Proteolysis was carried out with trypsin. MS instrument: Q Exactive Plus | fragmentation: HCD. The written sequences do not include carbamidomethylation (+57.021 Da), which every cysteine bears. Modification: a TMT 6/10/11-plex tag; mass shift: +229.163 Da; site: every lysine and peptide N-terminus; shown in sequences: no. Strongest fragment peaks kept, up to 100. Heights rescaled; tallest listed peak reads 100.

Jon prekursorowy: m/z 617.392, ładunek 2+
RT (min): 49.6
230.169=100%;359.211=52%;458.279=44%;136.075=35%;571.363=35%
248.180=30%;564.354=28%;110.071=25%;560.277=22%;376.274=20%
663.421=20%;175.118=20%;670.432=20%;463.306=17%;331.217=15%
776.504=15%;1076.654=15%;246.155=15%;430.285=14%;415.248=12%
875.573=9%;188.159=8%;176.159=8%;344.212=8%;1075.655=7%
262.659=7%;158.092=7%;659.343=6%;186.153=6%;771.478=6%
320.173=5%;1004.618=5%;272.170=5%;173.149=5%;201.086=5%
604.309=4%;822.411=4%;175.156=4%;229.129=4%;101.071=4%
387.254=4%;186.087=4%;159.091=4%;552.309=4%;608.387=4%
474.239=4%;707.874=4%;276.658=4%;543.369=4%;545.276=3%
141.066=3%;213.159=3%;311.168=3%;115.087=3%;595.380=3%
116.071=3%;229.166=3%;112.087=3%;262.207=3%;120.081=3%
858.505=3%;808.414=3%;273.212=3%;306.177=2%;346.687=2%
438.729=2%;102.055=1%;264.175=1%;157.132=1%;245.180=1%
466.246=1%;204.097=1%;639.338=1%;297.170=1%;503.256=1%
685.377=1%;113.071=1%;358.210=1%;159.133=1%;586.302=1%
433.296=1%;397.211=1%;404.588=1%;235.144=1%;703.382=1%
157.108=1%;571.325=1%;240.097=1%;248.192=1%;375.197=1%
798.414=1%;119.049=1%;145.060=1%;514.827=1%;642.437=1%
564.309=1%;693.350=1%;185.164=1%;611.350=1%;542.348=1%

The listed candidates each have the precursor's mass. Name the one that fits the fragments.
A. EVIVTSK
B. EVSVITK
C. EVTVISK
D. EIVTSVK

Candidate A: EVIVTSK. How many b and y ions match? 12 for A, 6 for B, 8 for C and 6 for D.

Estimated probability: 0.99
Fragment annotation:
376.27 → y1
463.31 → y2
564.35 → y3
663.42 → y4
776.50 → y5
875.57 → y6
359.21 → b1
458.28 → b2
571.36 → b3
670.43 → b4
771.48 → b5
858.51 → b6
331.22 → a1
430.29 → a2
543.37 → a3
642.44 → a4
608.39 → precursor-H2O++
102.06 → imm(E)
230.17 → intact tag